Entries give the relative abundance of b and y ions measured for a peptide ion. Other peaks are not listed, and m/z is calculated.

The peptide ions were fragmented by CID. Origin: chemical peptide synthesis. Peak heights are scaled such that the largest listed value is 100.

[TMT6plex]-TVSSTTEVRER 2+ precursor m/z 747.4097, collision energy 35
- {304.162, 7} y2+
- {331.218, 20} b1+
- {395.214, 7} y6++
- {430.286, 17} b2+
- {445.738, 3} y7++
- {460.263, 7} y3+
- {489.254, 17} y8++
- {517.318, 17} b3+
- {532.770, 3} y9++
- {559.331, 47} y4+
- {582.304, 7} y10++
- {595.833, 23} b9++
- {604.350, 13} b4+
- {660.354, 100} b10++
- {688.374, 17} y5+
- {705.398, 33} b5+
- {806.446, 7} b6+
- {890.469, 3} y7+
- {935.488, 67} b7+
- {1034.557, 10} b8+
- {1064.533, 13} y9+
- {1163.601, 7} y10+
- {1190.658, 10} b9+
- {1319.700, 57} b10+

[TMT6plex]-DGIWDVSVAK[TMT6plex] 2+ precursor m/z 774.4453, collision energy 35
- {345.197, 19} b1+
- {376.276, 17} y1+
- {402.219, 16} b2+
- {447.313, 26} y2+
- {515.303, 31} b3+
- {546.381, 11} y3+
- {633.413, 37} y4+
- {701.382, 16} b4+
- {732.482, 84} y5+
- {816.409, 100} b5+
- {847.509, 24} y6+
- {915.477, 23} b6+
- {1002.509, 14} b7+
- {1033.588, 42} y7+
- {1101.578, 11} b8+
- {1146.672, 4} y8+
- {1172.615, 14} b9+
- {1203.693, 25} y9+

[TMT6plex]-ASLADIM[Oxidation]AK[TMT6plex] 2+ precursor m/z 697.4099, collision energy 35
- {301.207, 18} b1+
- {376.276, 23} y1+
- {388.239, 18} b2+
- {447.313, 23} y2+
- {501.323, 28} b3+
- {503.794, 1} y7++
- {547.310, 1} y8++
- {572.361, 28} b4+
- {594.348, 15} y3+
- {687.387, 100} b5+
- {707.432, 57} y4+
- {800.472, 32} b6+
- {822.459, 18} y5+
- {893.496, 19} y6+
- {947.507, 10} b7+
- {1006.580, 8} y7+
- {1018.544, 11} b8+
- {1093.612, 17} y8+

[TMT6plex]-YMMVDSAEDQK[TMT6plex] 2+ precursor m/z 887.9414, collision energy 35
- {376.276, 26} y1+
- {393.234, 13} b1+
- {504.334, 58} y2+
- {524.274, 17} b2+
- {560.788, 2} y8++
- {619.361, 13} y3+
- {626.308, 2} y9++
- {655.315, 23} b3+
- {748.404, 9} y4+
- {754.383, 17} b4+
- {819.441, 11} y5+
- {869.410, 100} b5+
- {906.473, 62} y6+
- {956.442, 4} b6+
- {1021.500, 23} y7+
- {1027.479, 6} b7+
- {1120.568, 15} y8+
- {1156.522, 9} b8+
- {1251.609, 13} y9+
- {1271.549, 57} b9+
- {1382.649, 15} y10+
- {1399.607, 8} b10+

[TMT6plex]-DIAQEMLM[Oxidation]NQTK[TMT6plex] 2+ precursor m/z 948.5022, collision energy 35
- {345.197, 67} b1+
- {376.276, 33} y1+
- {458.281, 33} b2+
- {477.323, 33} y2+
- {529.318, 67} b3+
- {657.377, 67} b4+
- {719.425, 67} y4+
- {786.419, 100} b5+
- {866.460, 33} y5+
- {979.544, 33} y6+
- {1030.544, 100} b7+
- {1110.585, 67} y7+
- {1438.723, 33} y10+

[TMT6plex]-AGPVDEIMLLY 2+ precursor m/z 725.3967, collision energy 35
- {295.165, 40} y2+
- {539.290, 20} y4+
- {911.504, 40} b7+
- {1042.544, 80} b8+
- {1155.628, 100} b9+

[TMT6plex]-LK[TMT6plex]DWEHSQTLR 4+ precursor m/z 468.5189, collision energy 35
- {175.119, 5} y1+
- {391.188, 5} y9+++
- {435.725, 2} y7++
- {510.274, 2} y10+++
- {517.309, 32} y4+
- {528.765, 24} y8++
- {565.834, 100} b5++
- {566.319, 78} b10+++
- {586.278, 6} y9++
- {604.341, 54} y5+
- {634.364, 19} b6++
- {677.880, 3} b7++
- {741.400, 6} y6+

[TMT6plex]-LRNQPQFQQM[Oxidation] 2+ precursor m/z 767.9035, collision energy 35
- {294.112, 3} y2+
- {343.254, 3} b1+
- {422.170, 2} y3+
- {483.788, 5} b6++
- {499.355, 3} b2+
- {557.322, 4} b7++
- {569.239, 4} y4+
- {596.780, 2} y9++
- {613.398, 6} b3+
- {621.351, 30} b8++
- {685.381, 100} b9++
- {697.297, 1} y5+
- {741.457, 41} b4+
- {794.350, 19} y6+
- {838.510, 2} b5+
- {922.409, 1} y7+
- {966.568, 13} b6+
- {1113.637, 16} b7+
- {1192.553, 4} y9+
- {1241.695, 16} b8+
- {1369.754, 3} b9+

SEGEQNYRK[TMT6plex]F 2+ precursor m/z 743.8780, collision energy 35
- {274.103, 2} b3+
- {403.146, 2} b4+
- {478.779, 5} y5++
- {482.710, 2} b8++
- {523.344, 23} y2+
- {531.205, 1} b5+
- {542.809, 72} y6++
- {607.330, 4} y7++
- {635.841, 100} y8++
- {645.247, 3} b6+
- {661.339, 36} b9++
- {679.445, 7} y3+
- {700.362, 16} y9++
- {808.311, 2} b7+
- {842.509, 3} y4+
- {956.552, 5} y5+
- {964.412, 7} b8+
- {1084.610, 2} y6+
- {1270.674, 1} y8+

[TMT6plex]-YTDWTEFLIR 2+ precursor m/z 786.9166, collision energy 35
- {393.234, 11} b1+
- {401.287, 2} y3+
- {494.281, 6} b2+
- {548.355, 33} y4+
- {609.308, 98} b3+
- {677.398, 4} y5+
- {795.387, 6} b4+
- {896.435, 8} b5+
- {964.525, 100} y7+
- {1025.478, 38} b6+
- {1079.552, 9} y8+
- {1172.546, 17} b7+
- {1180.600, 20} y9+
- {1285.630, 16} b8+
- {1398.714, 9} b9+

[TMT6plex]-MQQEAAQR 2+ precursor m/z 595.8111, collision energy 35
- {175.119, 9} y1+
- {287.651, 2} y5++
- {303.178, 5} y2+
- {351.680, 2} y6++
- {361.211, 27} b1+
- {374.215, 20} y3+
- {415.709, 6} y7++
- {445.252, 84} y4+
- {489.269, 28} b2+
- {574.294, 46} y5+
- {617.328, 22} b3+
- {702.353, 22} y6+
- {746.370, 100} b4+
- {817.408, 58} b5+
- {830.411, 39} y7+
- {888.445, 52} b6+
- {1016.503, 45} b7+

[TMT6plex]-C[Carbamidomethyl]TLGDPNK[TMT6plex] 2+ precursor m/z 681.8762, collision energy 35
- {376.276, 8} y1+
- {390.201, 5} b1+
- {490.319, 2} y2+
- {491.249, 4} b2+
- {587.371, 97} y3+
- {604.333, 6} b3+
- {661.354, 4} b4+
- {702.398, 1} y4+
- {759.420, 4} y5+
- {776.381, 100} b5+
- {872.504, 3} y6+
- {873.434, 1} b6+
- {973.552, 4} y7+
- {987.477, 1} b7+

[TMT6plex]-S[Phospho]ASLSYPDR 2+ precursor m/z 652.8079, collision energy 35
- {290.146, 3} y2+
- {387.199, 99} y3+
- {397.169, 54} b1+
- {468.206, 7} b2+
- {550.262, 100} y4+
- {555.238, 13} b3+
- {637.294, 99} y5+
- {668.322, 20} b4+
- {750.378, 41} y6+
- {755.354, 14} b5+
- {837.410, 54} y7+
- {908.447, 96} y8+
- {918.417, 21} b6+
- {1015.470, 9} b7+
- {1130.497, 78} b8+

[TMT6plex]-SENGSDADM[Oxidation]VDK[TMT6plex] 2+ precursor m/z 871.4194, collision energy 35
- {317.202, 3} b1+
- {376.276, 99} y1+
- {446.245, 16} b2+
- {491.303, 8} y2+
- {560.288, 8} b3+
- {590.371, 8} y3+
- {617.309, 2} b4+
- {704.341, 8} b5+
- {713.322, 2} y11++
- {737.406, 58} y4+
- {819.368, 100} b6+
- {852.433, 12} y5+
- {890.405, 9} b7+
- {923.471, 55} y6+
- {1005.432, 99} b8+
- {1038.497, 4} y7+
- {1125.530, 4} y8+
- {1152.468, 5} b9+
- {1182.551, 6} y9+
- {1251.536, 5} b10+
- {1296.594, 9} y10+
- {1366.563, 72} b11+
- {1425.636, 2} y11+